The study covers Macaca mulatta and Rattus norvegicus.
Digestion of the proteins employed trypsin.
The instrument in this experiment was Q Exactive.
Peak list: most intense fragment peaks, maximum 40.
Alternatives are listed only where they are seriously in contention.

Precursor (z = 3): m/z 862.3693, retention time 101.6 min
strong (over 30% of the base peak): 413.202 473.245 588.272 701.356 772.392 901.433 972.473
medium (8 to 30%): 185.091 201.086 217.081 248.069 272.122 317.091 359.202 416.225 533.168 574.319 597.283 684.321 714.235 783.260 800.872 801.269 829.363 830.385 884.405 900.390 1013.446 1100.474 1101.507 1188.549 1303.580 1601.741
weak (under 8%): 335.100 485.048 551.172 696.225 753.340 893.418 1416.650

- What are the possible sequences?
  1) SSC[Carbamidomethyl]SEYSPSPSLDSEAEALDGGPSR: confident, 99%

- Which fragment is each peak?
  473.245 = y5; 588.272 = y6; 772.392 = y8; 701.356 = y7; 972.473 = y10; 901.433 = y9; 413.202 = int PSLD; 1303.580 = y13; 1188.549 = y12; 416.225 = y4; 359.202 = y3; 684.321 = y7-NH3; 185.091 = int SP; 1101.507 = y11; 800.872 = y16++; 533.168 = b5-H2O; 714.235 = b6; 801.269 = b7; 884.405 = y9-NH3; 248.069 = int SC[Carbamidomethyl]; 597.283 = int PSPSLD; 317.091 = b3-H2O; 201.086 = int EA; 272.122 = int SPS; 217.081 = int SE; 783.260 = b7-H2O; 551.172 = b5; 1416.650 = y14; 335.100 = b3; 696.225 = b6-H2O

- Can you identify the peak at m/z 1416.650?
  You are looking at y14 at m/z 1416.650, which corresponds to the last 14 residues (LDSEAEALDGGPSR), charge 1+.

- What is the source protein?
  Zinc finger piccolo-type domain-containing protein (EGK_11633, G7MIM0, Macaca mulatta), residues 1135 to 1159; number of other genes with the same peptide: 1.

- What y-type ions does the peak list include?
  y3, y4, y5, y6, y7, y8, y9, y10, y11, y12, y13, y14 and y16.